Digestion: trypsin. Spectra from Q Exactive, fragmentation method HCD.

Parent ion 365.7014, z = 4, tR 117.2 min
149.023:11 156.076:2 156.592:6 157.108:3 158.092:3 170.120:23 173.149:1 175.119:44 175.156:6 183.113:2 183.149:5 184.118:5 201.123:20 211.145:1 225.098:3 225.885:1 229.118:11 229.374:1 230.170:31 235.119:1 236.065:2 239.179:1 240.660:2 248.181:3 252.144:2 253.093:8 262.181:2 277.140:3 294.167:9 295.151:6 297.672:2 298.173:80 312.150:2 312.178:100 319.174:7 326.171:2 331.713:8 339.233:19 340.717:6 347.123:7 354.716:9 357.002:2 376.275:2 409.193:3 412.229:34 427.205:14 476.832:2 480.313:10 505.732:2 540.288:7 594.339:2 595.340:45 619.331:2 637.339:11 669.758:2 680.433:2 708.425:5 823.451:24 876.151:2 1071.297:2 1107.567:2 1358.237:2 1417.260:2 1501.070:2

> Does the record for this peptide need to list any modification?
Yes, the peptide bears a TMT 6/10/11-plex tag on the N-terminus.

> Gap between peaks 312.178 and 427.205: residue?
The match is aspartate (D): gap 115.027, residue mass 115.027.

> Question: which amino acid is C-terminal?
Arginine (R)

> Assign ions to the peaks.
156.59	y2 2+
157.11	y1-H2O
158.09	y1-NH3
175.12	y1
183.15	internal PL-CO
184.12	b1 2+
201.12	internal LD-CO
211.15	internal PL
225.10	internal DH-CO
229.12	internal LD
230.17	cleaved tag
240.66	b2 2+
253.09	internal DH
294.17	y2-H2O
295.15	y2-NH3
298.17	b3 2+
312.18	y2
319.17	y5 2+
326.17	internal LDP
339.23	a1
354.72	b4 2+
409.19	y3-H2O
412.23	b5 2+
427.21	y3
480.31	b2
540.29	y4
595.34	b3
619.33	y5-H2O
637.34	y5
680.43	a4
708.43	b4
823.45	b5

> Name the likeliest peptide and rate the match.
(tmt)-HLDLDPLDHR
Estimated confidence: firm

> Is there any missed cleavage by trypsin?
No, none.

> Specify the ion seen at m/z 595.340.
At m/z 595.340 the ion is b3, which denotes the first 3 residues (HLD), charge 1+.

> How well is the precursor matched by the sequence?
By calculation the m/z is 365.7018, which means an error of -1.2 ppm.

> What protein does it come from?
[F-actin]-monooxygenase MICAL2 (MICAL2, O94851), residues 38 to 47.